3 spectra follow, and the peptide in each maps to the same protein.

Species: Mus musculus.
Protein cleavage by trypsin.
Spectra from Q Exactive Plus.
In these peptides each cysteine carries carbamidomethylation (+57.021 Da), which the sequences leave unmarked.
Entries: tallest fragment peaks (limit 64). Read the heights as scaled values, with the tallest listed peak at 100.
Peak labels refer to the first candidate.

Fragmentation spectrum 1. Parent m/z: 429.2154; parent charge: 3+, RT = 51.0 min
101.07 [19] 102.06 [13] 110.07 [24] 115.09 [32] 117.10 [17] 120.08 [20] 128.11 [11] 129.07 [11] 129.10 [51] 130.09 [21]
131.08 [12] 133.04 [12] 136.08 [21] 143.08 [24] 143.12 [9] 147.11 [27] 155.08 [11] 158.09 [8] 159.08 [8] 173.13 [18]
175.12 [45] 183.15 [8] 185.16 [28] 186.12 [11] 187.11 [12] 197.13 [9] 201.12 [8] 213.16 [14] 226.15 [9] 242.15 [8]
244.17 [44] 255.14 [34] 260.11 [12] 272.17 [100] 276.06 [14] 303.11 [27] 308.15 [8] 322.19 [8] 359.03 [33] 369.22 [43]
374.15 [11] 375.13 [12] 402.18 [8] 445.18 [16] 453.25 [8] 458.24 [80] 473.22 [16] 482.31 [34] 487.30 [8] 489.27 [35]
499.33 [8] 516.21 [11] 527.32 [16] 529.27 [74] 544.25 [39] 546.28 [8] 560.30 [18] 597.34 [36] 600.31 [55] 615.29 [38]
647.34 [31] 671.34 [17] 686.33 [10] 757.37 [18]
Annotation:
y1 +R: 175.12
y2 +P: 272.17
y4 +GE: 458.24
y5 +A: 529.27
y6 +A: 600.31
y7 +A: 671.34
b3 +CAA: 303.11
b4 +V: 402.18
b5 +A: 473.22
b6 +A: 544.25
b7 +A: 615.29
b8 +A: 686.33
b9 +A: 757.37
y1-NH3: 158.09
y2-NH3: 255.14
a1: 133.04
int. AG-CO: 101.07
int. AA-CO: 115.09
int. AG: 129.07
int. AA: 143.08
int. AAV: 242.15
immonium E: 102.06
Best match: CAAVAAAAAAGEPR [very high]
Apparently also in the isolation window: GKEIVLSAGSTPK (3+), giving y1 147.11, b2 186.12, y2 244.17, y5 489.27, b5 527.32, y6 560.30, y7 647.34

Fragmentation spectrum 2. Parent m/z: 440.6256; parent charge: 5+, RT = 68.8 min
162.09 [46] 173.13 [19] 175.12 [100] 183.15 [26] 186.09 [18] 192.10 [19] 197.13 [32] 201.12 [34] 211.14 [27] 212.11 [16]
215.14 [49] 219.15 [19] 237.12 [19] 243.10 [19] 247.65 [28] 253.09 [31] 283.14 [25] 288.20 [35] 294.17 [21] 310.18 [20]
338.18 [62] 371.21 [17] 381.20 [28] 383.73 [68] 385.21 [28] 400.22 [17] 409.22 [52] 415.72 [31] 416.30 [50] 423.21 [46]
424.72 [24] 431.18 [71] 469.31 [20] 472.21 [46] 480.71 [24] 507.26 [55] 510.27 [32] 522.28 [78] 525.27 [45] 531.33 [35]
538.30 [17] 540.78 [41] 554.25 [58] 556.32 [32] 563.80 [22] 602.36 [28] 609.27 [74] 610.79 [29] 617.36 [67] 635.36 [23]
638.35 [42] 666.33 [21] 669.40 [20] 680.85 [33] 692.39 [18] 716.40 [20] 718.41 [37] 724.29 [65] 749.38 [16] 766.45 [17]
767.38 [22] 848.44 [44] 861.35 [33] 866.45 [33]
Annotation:
y1 +R: 175.12
y3 +CH: 472.21
y4 +H: 609.27
y5 +D: 724.29
y6 +H: 861.35
y6^2: 431.18
y7^2 +V: 480.71
y8^2 +F: 554.25
y9^2 +L: 610.79
b2 +RH: 294.17
b3 +E: 423.21
b3^2: 212.11
b4 +V: 522.28
b5 +I: 635.36
b6 +G: 692.39
b8 +SS: 866.45
b6-NH3^2: 338.18
b7-H2O^2: 381.20
b8-H2O: 848.44
b8-H2O^2: 424.72
int. SL-CO: 173.13
int. SL: 201.12
int. HD: 253.09
Best match: RHEVIGSSLLFVHDHCHR [very high]

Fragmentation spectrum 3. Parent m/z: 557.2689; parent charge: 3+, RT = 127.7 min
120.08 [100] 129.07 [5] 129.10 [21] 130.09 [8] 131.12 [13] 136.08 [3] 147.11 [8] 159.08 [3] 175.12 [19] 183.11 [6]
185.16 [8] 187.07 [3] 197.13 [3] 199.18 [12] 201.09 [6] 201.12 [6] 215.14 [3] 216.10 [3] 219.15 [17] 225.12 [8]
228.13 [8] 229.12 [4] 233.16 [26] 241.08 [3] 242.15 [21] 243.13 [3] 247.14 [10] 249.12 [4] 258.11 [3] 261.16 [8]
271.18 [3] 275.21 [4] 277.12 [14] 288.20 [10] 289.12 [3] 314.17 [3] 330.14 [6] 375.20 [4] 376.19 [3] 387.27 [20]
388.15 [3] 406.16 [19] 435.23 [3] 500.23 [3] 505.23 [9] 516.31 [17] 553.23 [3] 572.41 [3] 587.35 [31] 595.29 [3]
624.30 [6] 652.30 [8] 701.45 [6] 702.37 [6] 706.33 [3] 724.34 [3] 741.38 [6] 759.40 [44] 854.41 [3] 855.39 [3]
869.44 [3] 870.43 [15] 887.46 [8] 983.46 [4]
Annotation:
y1 +R: 175.12
y2 +L: 288.20
y3 +V: 387.27
y4 +E: 516.31
y5 +A: 587.35
y6 +D: 702.37
y7 +G: 759.40
y8 +Q: 887.46
b2 +VF: 247.14
b3 +E: 376.19
b4 +E: 505.23
b5 +F: 652.30
y2-NH3: 271.18
y8-H2O: 869.44
y8-NH3: 870.43
y8-H2O^2: 435.23
a2: 219.15
a5: 624.30
int. DA-CO: 159.08
int. DA: 187.07
int. AE: 201.09
int. EV-CO: 201.12
int. EV: 229.12
int. FE-CO: 249.12
int. FE: 277.12
int. FEE-H2O: 388.15
int. FEE: 406.16
int. FEEF: 553.23
immonium F: 120.08
Best match: VFEEFMQGDAEVLR [very high]

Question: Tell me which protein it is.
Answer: Inositol-trisphosphate 3-kinase A (Itpka, Q8R071).

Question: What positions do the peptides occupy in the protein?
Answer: CAAVAAAAAAGEPR (42-55), VFEEFMQGDAEVLR (356-369), RHEVIGSSLLFVHDHCHR (390-407).

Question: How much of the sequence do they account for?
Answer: 46 of 459 residues, which is 10%.